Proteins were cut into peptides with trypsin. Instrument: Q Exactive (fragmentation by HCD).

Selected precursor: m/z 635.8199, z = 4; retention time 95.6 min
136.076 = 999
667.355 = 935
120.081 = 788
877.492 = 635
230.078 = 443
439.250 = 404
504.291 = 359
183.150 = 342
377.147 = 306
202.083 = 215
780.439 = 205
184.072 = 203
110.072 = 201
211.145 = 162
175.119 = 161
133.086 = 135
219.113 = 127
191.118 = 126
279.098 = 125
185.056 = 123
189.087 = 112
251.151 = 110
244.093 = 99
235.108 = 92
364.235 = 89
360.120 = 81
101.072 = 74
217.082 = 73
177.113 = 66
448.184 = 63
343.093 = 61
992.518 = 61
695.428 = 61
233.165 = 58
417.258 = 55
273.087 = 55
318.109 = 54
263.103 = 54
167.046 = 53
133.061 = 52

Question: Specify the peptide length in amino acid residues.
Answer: It contains 20 residues.

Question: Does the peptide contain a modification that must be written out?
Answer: The answer is yes: a diglycine remnant of ubiquitin on K19.

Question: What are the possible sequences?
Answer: NDFAFILHLADQYDPLYSK[+114.0429]R
Conf.: 99%

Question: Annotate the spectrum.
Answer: Q immonium at 101.072; H immonium at 110.072; F immonium at 120.081; Y immonium at 136.076; y1 at 175.119; int PL-CO at 183.150; int FA-CO at 191.118; a2 at 202.083; int PL at 211.145; int FA at 219.113; b2 at 230.078; int DF-CO at 235.108; int DQ at 244.093; int LH at 251.151; int DF at 263.103; int YD at 279.098; b3-NH3 at 360.120; int ILH at 364.235; b3 at 377.147; y2 at 417.258; y6(2+) at 439.250; b4 at 448.184; y3 at 504.291; y4 at 667.355; y5 at 780.439; y6 at 877.492; y7 at 992.518

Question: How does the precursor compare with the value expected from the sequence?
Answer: theoretical_mz=635.8197; error=+0.4 ppm.